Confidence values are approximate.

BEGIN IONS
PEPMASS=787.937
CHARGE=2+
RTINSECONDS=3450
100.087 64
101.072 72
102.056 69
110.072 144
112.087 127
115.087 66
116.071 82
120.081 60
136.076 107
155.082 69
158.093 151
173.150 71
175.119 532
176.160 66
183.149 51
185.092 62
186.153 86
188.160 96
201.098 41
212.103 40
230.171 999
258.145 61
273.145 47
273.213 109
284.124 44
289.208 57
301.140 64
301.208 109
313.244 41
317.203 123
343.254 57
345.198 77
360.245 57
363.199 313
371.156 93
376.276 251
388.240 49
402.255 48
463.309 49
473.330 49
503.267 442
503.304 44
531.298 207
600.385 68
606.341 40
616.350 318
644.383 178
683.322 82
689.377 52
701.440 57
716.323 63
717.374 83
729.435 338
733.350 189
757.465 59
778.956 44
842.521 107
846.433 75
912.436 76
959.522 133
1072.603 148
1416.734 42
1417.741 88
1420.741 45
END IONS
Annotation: 175.12 [y1]; 363.20 [y3]; 733.35 [y7]; 846.43 [y8]; 959.52 [y9]; 1072.60 [y10]; 317.20 [b1]; 388.24 [b2]; 503.27 [b3]; 616.35 [b4]; 729.44 [b5]; 842.52 [b6]; 158.09 [y1-NH3]; 716.32 [y7-NH3]; 289.21 [a1]; 360.25 [a2]; 701.44 [a5]; 185.09 [int. PS]; 371.16 [int. PSAD]; 112.09 [R-NH3 immonium]; 230.17 [tag ion]
Candidates, best first:
* [TMT6plex]-SADLLLPSADTSR: 0.99
Modified residues: a TMT 6/10/11-plex tag on the N-terminus
Monoisotopic mass: 1573.8514 Da
Share of listed intensity explained: 57%
Cleavages seen: 8 of 12
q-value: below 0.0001
Neutral mass: 1573.859 Da

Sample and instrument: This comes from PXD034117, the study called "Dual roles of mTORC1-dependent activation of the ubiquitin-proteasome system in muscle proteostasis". Derived from Mus musculus. Sample conditions: material: skeletal muscle. Enzyme used for proteolysis: trypsin. The instrument was Q Exactive HF.